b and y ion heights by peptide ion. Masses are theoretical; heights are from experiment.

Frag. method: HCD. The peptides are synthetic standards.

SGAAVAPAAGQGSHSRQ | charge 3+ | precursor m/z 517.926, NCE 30
mass 145.061 y 10 label b2
mass 147.076 y 9 label y1
mass 216.098 y 28 label b3
mass 287.135 y 26 label b4
mass 303.178 y 2 label y2
mass 386.203 y 11 label b5
mass 390.210 y 3 label y3
mass 428.705 y 3 label y8++
mass 457.241 y 4 label b6
mass 464.223 y 9 label y9++
mass 499.742 y 8 label y10++
mass 527.268 y 3 label y4
mass 548.268 y 100 label y11++
mass 583.787 y 69 label y12++
mass 614.300 y 3 label y5
mass 633.321 y 14 label y13++
mass 668.839 y 9 label y14++
mass 671.322 y 8 label y6
mass 704.358 y 6 label y15++
mass 799.381 y 3 label y7
mass 856.402 y 10 label y8
mass 927.439 y 8 label y9
mass 998.476 y 3 label y10
mass 1095.529 y 5 label y11

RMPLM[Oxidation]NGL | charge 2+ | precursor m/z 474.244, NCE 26
mass 132.102 y 43 label y1
mass 189.123 y 20 label y2
mass 249.646 y 5 label b4++
mass 288.149 y 56 label b2
mass 303.166 y 14 label y3
mass 323.164 y 43 label b5++
mass 380.186 y 16 label b6++
mass 408.696 y 61 label b7++
mass 498.286 y 100 label b4
mass 645.321 y 84 label b5
mass 660.339 y 15 label y6
mass 759.364 y 31 label b6
mass 816.385 y 40 label b7

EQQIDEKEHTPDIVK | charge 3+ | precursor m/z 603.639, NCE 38
mass 147.113 y 100 label y1
mass 246.181 y 59 label y2
mass 258.108 y 27 label b2
mass 359.265 y 30 label y3
mass 386.167 y 4 label b3
mass 436.211 y 9 label b7++
mass 474.292 y 4 label y4
mass 533.798 y 9 label y9++
mass 571.345 y 82 label y5
mass 598.320 y 11 label y10++
mass 655.833 y 15 label y11++
mass 672.393 y 30 label y6
mass 712.375 y 11 label y12++
mass 776.404 y 4 label y13++
mass 809.452 y 22 label y7
mass 938.494 y 18 label y8

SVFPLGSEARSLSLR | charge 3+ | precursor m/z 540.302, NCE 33
mass 175.119 y 5 label y1
mass 187.108 y 15 label b2
mass 334.176 y 2 label b3
mass 401.748 y 7 label y7++
mass 509.786 y 2 label y9++
mass 538.296 y 28 label y10++
mass 575.351 y 2 label y5
mass 594.838 y 31 label y11++
mass 643.365 y 100 label y12++
mass 688.366 y 1 label b7
mass 716.899 y 45 label y13++